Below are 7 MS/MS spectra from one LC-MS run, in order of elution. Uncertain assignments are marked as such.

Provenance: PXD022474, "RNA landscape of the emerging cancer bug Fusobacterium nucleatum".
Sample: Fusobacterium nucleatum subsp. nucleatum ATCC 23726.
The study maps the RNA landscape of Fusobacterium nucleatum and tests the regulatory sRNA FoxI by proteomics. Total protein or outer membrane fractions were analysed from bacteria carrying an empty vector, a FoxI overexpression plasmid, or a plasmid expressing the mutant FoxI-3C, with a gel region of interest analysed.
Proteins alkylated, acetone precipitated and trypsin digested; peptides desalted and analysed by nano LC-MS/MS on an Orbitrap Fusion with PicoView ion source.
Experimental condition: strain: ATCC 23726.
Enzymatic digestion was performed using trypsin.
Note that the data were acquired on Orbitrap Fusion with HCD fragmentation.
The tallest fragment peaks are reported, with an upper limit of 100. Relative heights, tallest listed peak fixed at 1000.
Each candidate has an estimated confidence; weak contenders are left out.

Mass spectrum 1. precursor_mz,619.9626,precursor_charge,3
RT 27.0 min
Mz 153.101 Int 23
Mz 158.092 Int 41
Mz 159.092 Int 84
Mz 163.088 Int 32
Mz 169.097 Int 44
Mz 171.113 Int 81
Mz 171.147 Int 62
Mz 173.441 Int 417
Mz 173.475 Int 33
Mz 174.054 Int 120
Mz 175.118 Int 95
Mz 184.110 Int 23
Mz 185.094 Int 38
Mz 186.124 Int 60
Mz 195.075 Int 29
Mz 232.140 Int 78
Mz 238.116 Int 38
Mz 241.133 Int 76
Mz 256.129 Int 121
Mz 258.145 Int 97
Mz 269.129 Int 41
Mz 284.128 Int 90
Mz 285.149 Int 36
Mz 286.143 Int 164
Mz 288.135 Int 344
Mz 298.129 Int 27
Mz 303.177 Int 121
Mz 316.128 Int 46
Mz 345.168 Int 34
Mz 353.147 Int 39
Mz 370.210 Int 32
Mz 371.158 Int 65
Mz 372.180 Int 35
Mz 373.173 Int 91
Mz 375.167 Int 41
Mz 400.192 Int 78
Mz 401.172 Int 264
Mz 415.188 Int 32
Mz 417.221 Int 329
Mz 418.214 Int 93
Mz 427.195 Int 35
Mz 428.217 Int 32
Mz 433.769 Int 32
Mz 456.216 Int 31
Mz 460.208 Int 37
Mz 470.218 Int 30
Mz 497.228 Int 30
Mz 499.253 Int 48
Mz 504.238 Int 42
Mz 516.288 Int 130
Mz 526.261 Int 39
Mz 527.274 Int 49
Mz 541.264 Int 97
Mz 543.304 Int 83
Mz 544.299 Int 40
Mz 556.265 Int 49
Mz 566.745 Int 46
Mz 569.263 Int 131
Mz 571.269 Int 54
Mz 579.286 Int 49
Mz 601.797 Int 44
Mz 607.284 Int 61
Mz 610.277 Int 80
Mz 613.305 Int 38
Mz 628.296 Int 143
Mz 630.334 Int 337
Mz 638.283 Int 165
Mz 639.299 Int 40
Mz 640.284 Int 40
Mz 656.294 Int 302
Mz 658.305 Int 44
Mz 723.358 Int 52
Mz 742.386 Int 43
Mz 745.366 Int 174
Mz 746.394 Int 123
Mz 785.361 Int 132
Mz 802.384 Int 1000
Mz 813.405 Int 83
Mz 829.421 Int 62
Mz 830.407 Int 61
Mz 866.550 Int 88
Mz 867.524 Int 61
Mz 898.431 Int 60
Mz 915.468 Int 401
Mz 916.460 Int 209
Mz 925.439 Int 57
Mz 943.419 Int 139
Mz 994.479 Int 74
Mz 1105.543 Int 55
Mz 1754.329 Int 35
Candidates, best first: {"(+42.01)-KEDSASPWLGDNVNAGR": 0.50, "anything else": 0.50}
Matched peaks: y1-17 (158.092); imm W (159.092); b1 (171.113); y1 (175.118); y2 (232.140); int(ASP) (256.129); int(LGD) (286.143); y3 (303.177); y4-17 (400.192); b3 (415.188); y4 (417.221); y5-17 (499.253); y5 (516.288); y6-17 (613.305); y6 (630.334); y7 (745.366); y8-17 (785.361); y8 (802.384); y9-17 (898.431); y9 (915.468); b8 (943.419)

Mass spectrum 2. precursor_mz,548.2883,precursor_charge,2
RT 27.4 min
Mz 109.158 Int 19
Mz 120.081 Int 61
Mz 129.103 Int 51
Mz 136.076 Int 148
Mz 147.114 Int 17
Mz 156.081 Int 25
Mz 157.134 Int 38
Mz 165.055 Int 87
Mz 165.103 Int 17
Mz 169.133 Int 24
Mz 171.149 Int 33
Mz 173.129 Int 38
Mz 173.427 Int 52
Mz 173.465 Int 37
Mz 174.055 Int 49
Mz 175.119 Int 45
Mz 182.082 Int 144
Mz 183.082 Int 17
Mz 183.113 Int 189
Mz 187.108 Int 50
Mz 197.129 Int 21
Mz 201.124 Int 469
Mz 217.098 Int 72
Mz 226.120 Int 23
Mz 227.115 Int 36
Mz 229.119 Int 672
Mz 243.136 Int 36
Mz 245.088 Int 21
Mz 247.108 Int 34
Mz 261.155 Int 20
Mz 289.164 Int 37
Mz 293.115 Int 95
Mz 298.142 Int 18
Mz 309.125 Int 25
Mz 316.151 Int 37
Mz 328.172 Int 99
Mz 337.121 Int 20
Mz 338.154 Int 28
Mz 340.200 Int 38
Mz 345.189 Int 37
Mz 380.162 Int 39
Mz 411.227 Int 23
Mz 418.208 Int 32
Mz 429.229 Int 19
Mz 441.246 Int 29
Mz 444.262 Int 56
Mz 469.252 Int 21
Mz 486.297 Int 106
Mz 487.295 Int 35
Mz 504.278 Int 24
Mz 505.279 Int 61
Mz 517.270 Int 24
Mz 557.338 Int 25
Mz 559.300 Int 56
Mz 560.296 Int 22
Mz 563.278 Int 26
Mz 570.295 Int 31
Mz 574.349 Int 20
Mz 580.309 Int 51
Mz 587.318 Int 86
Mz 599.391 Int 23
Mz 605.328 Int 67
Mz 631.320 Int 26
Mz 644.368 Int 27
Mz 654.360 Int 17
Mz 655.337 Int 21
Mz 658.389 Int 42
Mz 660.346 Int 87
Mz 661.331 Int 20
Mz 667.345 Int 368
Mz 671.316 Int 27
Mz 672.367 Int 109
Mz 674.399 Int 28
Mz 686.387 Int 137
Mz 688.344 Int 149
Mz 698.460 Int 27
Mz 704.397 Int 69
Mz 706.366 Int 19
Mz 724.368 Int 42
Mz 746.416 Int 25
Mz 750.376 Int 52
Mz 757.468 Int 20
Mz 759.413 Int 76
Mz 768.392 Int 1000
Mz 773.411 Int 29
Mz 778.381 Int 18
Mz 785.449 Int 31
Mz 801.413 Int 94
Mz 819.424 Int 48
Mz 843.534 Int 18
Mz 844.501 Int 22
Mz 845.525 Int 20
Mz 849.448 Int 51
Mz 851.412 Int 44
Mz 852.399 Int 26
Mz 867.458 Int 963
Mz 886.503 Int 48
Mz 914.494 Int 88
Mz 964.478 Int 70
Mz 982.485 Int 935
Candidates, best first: {"IDVTSRLEY": 0.99}
Calculated mass: 1094.5608 Da
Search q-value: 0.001
Protein's organism: Fusobacterium nucleatum
Termini: one end was not made by the enzyme
Order not fixed by the main ion series: none
Matched peaks: imm Y (136.076); y1 (182.082); a2 (201.124); b2 (229.119); int(LE) (243.136); y2-18 (293.115); int(DVT-18) (298.142); int(DVT) (316.151); b6-17^2 (328.172); int(TSR) (345.189); b4-18 (411.227); b4 (429.229); y4-17 (563.278); y4 (580.309); b6-18 (654.360); b6-17 (655.337); y5 (667.345); b6 (672.367); y6-18 (750.376); y6 (768.392); b7 (785.449); y7-18 (849.448); y7 (867.458); a8 (886.503); b8 (914.494); y8-18 (964.478); y8 (982.485)

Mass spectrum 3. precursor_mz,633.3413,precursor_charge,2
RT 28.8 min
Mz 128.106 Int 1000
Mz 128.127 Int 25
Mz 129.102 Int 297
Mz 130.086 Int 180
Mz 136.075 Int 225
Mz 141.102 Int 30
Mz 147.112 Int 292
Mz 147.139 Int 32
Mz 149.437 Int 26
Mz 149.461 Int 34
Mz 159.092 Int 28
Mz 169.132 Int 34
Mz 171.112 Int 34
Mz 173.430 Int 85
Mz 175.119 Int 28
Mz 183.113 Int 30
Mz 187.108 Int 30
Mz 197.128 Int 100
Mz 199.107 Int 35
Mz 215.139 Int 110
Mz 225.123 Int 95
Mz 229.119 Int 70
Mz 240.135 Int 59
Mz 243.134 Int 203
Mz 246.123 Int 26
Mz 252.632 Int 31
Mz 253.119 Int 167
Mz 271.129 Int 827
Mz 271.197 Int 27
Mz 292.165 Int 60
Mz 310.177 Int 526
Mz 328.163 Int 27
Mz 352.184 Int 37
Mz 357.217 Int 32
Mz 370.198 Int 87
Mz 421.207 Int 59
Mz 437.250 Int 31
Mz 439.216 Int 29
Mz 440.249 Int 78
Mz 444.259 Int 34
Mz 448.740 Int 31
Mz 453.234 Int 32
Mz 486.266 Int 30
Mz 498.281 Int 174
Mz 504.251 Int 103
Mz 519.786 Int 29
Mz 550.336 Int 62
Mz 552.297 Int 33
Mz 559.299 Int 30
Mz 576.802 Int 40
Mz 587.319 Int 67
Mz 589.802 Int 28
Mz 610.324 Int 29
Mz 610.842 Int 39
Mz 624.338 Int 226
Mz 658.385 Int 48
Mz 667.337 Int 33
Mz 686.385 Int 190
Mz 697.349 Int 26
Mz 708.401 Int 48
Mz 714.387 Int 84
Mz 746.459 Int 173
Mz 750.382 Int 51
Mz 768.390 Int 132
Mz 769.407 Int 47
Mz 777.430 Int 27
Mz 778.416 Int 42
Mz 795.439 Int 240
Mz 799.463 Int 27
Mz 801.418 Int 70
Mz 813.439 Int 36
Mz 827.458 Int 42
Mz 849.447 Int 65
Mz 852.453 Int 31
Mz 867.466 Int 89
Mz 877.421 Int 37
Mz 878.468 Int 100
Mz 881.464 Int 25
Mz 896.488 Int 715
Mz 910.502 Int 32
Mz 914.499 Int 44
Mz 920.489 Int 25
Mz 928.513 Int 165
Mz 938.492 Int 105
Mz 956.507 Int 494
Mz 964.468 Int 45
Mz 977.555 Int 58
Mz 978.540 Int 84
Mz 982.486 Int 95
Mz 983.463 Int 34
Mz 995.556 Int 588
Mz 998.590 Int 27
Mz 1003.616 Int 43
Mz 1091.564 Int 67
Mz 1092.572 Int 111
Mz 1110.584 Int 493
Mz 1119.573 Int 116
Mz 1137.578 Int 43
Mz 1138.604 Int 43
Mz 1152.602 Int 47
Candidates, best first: {"(+42.01)-IDVTSRLEYK": 0.85, "anything else": 0.15}
Calculated mass: 1264.6663 Da
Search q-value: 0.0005
Protein's organism: Fusobacterium nucleatum
Order not fixed by the main ion series: none
Matched peaks: a1 (128.106); y1-18 (129.102); y1-17 (130.086); imm Y (136.075); y1 (147.112); a2 (243.134); b2-18 (253.119); b2 (271.129); y2-18 (292.165); y2 (310.177); b3-18 (352.184); b3 (370.198); y3-18 (421.207); y3 (439.216); int(VTSR) (444.259); y7^2 (448.740); b4-18 (453.234); int(SRLE) (486.266); y8^2 (498.281); y4 (552.297); p-18^2 (624.338); a6 (686.385); b6-17 (697.349); y5 (708.401); b6 (714.387); y6-18 (777.430); y6-17 (778.416); y6 (795.439); b7 (827.458); y7-18 (878.468); y7 (896.488); a8 (928.513); b8-18 (938.492); b8 (956.507); y8-18 (977.555); y8-17 (978.540); y8 (995.556); y9-18 (1092.572); y9 (1110.584); b9 (1119.573)

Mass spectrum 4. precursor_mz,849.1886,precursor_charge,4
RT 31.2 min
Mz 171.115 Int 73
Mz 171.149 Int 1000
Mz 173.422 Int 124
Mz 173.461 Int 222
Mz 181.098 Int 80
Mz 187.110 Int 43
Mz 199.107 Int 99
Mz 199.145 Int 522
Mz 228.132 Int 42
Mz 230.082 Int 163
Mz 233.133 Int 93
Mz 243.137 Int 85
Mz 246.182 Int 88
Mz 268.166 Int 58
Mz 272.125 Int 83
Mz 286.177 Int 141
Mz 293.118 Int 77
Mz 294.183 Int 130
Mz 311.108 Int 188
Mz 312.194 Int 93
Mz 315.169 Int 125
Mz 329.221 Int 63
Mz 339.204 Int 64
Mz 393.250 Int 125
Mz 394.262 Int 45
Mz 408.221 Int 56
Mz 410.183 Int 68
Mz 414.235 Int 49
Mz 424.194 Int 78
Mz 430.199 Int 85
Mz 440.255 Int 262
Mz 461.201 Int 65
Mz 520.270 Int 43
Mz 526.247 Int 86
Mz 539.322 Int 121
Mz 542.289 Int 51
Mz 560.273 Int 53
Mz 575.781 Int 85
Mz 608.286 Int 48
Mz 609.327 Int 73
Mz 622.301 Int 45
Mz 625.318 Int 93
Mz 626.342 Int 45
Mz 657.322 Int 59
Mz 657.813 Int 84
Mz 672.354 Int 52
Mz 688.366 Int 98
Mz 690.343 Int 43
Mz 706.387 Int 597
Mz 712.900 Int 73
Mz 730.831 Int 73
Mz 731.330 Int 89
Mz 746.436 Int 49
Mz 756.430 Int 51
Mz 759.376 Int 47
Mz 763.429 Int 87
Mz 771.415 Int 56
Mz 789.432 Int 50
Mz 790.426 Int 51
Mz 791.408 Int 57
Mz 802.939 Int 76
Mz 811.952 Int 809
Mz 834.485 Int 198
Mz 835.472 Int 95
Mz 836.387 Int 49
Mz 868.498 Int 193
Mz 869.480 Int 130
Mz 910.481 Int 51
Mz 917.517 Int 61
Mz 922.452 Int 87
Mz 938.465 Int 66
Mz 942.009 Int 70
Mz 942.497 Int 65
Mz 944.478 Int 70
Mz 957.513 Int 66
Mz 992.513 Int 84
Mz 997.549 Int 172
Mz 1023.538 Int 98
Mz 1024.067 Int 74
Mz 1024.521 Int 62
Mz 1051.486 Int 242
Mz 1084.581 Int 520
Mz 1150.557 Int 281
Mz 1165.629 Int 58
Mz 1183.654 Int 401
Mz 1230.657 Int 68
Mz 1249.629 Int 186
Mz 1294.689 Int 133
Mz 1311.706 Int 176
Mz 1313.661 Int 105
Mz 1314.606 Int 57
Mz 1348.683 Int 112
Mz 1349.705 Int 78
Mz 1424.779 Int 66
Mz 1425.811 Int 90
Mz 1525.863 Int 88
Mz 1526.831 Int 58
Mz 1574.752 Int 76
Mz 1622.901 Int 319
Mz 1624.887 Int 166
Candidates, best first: {"VVSAK(+27.99)DSNKYEVYM(+15.99)LPTLQVSYKPTDFVK": 0.60, "VVSAKDSNK(+27.99)YEVYM(+15.99)LPTLQVSYKPTDFVK": 0.30}
The doubt is over which residue is modified.
Protein's organism: Fusobacterium nucleatum
Matched peaks for the first candidate: a2 (171.149); int(VS) (187.110); b2 (199.145); y2 (246.182); b3-18 (268.166); int(K(+27.99)D) (272.125); b3 (286.177); int(YE) (293.118); int(LPT-18) (294.183); int(YM(+15.99)) (311.108); int(LPT) (312.194); int(SAK(+27.99)) (315.169); b4-18 (339.204); y3 (393.250); int(YM(+15.99)L) (424.194); int(SAK(+27.99)D) (430.199); int(PTLQ) (440.255); int(PTLQV) (539.322); y5 (609.327); b11^2 (625.318); b17^3 (657.322); y6-18 (688.366); y6 (706.387); y12^2 (712.900); y13^2 (763.429); y14-18^2 (802.939); y14^2 (811.952); y7 (834.485); y15^2 (868.498); y16^2 (942.009); b9 (957.513); y8 (997.549); y17^2 (1023.538); y9 (1084.581); y10-18 (1165.629); y10 (1183.654); b11 (1249.629); y11-17 (1294.689); y11 (1311.706); b12 (1348.683); y12 (1424.779); y13 (1525.863); b27^2 (1574.752); y14 (1622.901)

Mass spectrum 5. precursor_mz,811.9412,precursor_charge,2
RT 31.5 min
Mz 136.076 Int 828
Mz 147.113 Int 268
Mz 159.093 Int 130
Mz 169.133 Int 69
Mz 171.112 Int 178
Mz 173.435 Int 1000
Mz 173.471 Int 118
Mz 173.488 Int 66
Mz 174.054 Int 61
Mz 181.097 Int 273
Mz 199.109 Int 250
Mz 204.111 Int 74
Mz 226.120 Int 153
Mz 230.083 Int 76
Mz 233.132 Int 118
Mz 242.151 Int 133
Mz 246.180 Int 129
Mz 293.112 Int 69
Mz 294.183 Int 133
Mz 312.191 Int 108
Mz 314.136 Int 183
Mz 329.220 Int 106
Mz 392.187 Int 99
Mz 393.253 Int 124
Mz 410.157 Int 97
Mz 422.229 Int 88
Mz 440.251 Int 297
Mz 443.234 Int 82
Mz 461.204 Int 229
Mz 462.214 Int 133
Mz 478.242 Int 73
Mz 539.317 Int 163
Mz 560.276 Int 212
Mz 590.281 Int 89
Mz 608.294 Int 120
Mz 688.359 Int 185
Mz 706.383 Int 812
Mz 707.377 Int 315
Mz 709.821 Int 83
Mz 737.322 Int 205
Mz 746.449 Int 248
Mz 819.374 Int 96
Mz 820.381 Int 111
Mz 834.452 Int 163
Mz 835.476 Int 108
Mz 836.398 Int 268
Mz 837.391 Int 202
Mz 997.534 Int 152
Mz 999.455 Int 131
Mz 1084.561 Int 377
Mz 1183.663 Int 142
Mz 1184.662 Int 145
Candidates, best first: {"PTLQVSYKPTDFVK": 0.99}
Calculated mass: 1621.8716 Da
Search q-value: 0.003
Protein's organism: Fusobacterium nucleatum
Termini: one end was not made by the enzyme
Order not fixed by the main ion series: P1-T2, Y7-K8, P9-D11
Matched peaks: imm Y (136.076); y1 (147.113); a2 (171.112); b2-18 (181.097); b2 (199.109); int(LQ) (242.151); y2 (246.180); b3-18 (294.183); b3 (312.191); int(PTD) (314.136); y3 (393.253); b4 (440.251); int(PTDF) (461.204); b5 (539.317); y6-18 (688.359); y6 (706.383); y8 (997.534); y9 (1084.561)

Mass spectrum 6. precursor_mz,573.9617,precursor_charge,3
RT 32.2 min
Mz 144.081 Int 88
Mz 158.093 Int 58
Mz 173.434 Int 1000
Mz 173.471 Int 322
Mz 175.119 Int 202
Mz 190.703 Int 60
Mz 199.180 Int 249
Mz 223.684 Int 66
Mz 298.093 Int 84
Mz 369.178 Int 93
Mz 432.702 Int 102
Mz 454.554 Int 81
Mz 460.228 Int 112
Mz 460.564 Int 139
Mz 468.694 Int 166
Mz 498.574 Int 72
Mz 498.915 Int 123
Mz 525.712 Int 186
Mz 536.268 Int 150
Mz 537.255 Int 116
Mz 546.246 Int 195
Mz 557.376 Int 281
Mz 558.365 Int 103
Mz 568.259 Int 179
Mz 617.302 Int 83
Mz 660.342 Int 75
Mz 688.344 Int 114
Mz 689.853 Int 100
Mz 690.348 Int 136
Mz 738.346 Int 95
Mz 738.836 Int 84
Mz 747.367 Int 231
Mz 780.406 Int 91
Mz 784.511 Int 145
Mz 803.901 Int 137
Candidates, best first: {"LLDQGQAGDNIGVLLR plus a calcium ion in place of two protons (+37.947 Da), site not determined": 0.40, "anything else": 0.60}
Matched peaks: y1-17 (158.093); y1 (175.119); a2 (199.180); y14^3 (498.574); y15^3 (536.268); y5 (557.376); y12-17^2 (617.302); y13^2 (689.853); y13^2 iso1 (690.348); y14-18^2 (738.346); y14-17^2 (738.836); y14^2 (747.367); y7 (784.511); y15^2 (803.901)

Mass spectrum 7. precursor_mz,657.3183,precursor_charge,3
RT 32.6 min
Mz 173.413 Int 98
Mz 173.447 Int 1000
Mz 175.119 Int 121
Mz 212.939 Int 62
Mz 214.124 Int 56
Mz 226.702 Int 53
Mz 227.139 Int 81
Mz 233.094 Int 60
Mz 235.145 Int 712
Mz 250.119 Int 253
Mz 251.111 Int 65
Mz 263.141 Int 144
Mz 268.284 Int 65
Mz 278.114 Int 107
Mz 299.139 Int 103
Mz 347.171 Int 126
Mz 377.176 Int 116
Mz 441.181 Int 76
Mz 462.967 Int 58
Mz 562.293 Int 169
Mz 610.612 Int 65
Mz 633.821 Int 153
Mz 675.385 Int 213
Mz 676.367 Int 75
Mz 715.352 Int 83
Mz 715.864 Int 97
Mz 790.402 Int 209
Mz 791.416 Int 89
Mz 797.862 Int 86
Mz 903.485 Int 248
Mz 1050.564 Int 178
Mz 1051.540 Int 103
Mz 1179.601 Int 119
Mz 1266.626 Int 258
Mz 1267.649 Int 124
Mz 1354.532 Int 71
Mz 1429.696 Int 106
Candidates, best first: {"YVNYYSEFLDISKGDR with an M+1 precursor": 0.99}
Calculated mass: 1967.9265 Da
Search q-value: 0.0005
Protein's organism: Fusobacterium nucleatum
Order not fixed by the main ion series: Y1-V2, S12-K13, G14-D15
Matched peaks: y1 (175.119); a2 (235.145); int(NY-28) (250.119); b2 (263.141); int(NY) (278.114); y3 (347.171); b3 (377.176); y5 (562.293); y11^2 (633.821); y6 (675.385); y12^2 (715.352); y7 (790.402); y8 (903.485); y9 (1050.564); y10 (1179.601); y11 (1266.626); y12 (1429.696)